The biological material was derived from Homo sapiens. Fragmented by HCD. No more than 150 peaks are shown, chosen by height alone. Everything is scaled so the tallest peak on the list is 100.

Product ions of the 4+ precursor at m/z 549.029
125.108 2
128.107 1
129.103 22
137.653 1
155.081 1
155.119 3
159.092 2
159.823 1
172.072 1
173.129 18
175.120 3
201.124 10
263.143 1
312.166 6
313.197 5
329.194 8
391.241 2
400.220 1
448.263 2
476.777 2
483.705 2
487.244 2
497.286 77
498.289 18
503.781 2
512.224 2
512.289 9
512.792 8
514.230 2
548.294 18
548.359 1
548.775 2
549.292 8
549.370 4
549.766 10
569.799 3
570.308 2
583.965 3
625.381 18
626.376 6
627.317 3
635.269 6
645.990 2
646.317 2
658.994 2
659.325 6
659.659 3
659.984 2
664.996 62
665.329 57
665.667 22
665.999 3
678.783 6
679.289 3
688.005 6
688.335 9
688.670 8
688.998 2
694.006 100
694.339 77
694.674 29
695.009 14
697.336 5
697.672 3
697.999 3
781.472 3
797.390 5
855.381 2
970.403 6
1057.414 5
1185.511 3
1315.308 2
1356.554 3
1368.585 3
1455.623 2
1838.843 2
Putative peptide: LSGWRPNEDDAGNGVKPAPGR
Confidence in the match: confident, 99%
Also possible: -
Mods: none
Calculated mass: 2192.0723 Da
Explained intensity: 76%
Backbone bonds with an ion: 15 of 20
Protein: C-Jun-amino-terminal kinase-interacting protein 3 (MAPK8IP3, Q9UPT6)
Position in protein: 715-735
Taxon: Homo sapiens
Measured neutral mass: 2192.087 Da
Order not shown by the fragments: P6-E8, G14-V15, P17-A18, P19-G20
Identified fragments: 175.120 is y1 | 329.194 is y3 | 497.286 is y5 | 625.381 is y6 | 313.197 is y6++ | 781.472 is y8 | 391.241 is y8++ | 448.263 is y9++ | 476.777 is y10++ | 512.289 is y11++ | 569.799 is y12++ | 627.317 is y13++ | 797.390 is y16++ | 583.965 is y17+++ | 645.990 is y18+++ | 664.996 is y19+++ | 694.006 is y20+++ | 201.124 is b2 | 312.166 is y3-NH3 | 503.781 is y11-NH3++ | 173.129 is a2 | 155.081 is internal-PG | 172.072 is internal-GN | 487.244 is internal-SGWR | 159.092 is immonium W | 498.289 is y5 iso1 | 512.792 is y11++ iso1 | 665.329 is y19+++ iso1 | 665.667 is y19+++ iso2 | 665.999 is y19+++ iso3 | 694.339 is y20+++ iso1 | 694.674 is y20+++ iso2 | 695.009 is y20+++ iso3